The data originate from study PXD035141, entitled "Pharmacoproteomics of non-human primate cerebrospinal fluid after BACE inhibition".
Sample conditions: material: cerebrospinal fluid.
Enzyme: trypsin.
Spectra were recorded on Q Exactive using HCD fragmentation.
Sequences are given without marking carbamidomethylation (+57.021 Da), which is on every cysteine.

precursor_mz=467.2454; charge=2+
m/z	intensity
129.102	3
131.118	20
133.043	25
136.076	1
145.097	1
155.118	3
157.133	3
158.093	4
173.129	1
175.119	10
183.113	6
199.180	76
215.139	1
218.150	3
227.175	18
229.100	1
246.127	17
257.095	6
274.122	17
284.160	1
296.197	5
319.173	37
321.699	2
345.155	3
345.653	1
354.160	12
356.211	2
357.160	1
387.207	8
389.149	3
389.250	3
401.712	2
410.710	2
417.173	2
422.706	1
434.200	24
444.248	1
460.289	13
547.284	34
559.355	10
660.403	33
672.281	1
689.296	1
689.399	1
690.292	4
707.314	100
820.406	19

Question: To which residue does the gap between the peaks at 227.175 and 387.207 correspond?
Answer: Between the peaks lies a gap of 160.032, matching cysteine (C) with carbamidomethylation, for which the residue mass is 160.031.

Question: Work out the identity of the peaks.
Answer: 175.119: y1, 319.173: y3, 434.200: y4, 547.284: y5, 707.314: y6, 354.160: y6++, 820.406: y7, 227.175: b2, 387.207: b3, 158.093: y1-NH3, 417.173: y4-NH3, 690.292: y6-NH3, 345.155: y6-H2O++, 199.180: a2, 246.127: int(LC-CO), 274.122: int(LC), 389.149: int(CLD), 133.043: immonium C(cam)

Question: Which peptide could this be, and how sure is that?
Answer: LLCLDGSR [very strong, 99%]

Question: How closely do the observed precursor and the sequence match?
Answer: A theoretical m/z of 467.2448 puts the error at +1.4 ppm.